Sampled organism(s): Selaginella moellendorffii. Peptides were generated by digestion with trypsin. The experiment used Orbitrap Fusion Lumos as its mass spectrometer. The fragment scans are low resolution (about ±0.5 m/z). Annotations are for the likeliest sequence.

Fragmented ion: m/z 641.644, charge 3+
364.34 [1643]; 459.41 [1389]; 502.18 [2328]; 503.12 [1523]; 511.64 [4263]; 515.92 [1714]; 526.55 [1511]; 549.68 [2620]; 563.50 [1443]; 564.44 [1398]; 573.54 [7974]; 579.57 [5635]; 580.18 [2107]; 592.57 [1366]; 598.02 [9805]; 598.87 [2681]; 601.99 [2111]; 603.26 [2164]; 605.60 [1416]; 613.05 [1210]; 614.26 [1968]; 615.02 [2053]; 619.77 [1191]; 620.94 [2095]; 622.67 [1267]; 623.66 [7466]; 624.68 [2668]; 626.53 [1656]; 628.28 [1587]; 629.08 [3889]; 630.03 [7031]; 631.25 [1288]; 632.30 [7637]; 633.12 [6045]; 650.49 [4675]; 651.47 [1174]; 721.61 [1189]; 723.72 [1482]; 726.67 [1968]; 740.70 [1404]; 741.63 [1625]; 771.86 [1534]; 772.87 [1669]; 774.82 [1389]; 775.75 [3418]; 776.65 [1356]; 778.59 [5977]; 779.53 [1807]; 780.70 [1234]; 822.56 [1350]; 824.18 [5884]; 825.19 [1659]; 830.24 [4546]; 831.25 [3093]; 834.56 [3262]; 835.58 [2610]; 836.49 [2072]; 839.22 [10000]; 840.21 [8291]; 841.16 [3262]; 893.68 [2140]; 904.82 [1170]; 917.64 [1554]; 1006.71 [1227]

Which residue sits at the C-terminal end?
K (lysine).

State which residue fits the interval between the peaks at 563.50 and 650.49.
It works out to 86.99, which fits serine (S) (residue mass 87.03).

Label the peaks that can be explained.
563.50 = y5 | 650.49 = y6 | 778.59 = y8 | 511.64 = y14 3+ | 839.22 = y16 2+ | 459.41 = b8 2+ | 515.92 = b9 2+ | 573.54 = b10 2+ | 601.99 = b11 2+ | 651.47 = y6 isotope | 779.53 = y8 isotope

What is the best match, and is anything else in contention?
1. FVSGHELM(ox)LDGASTVTDK	very strong, 99%

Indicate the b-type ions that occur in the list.
b8, b9, b10 and b11.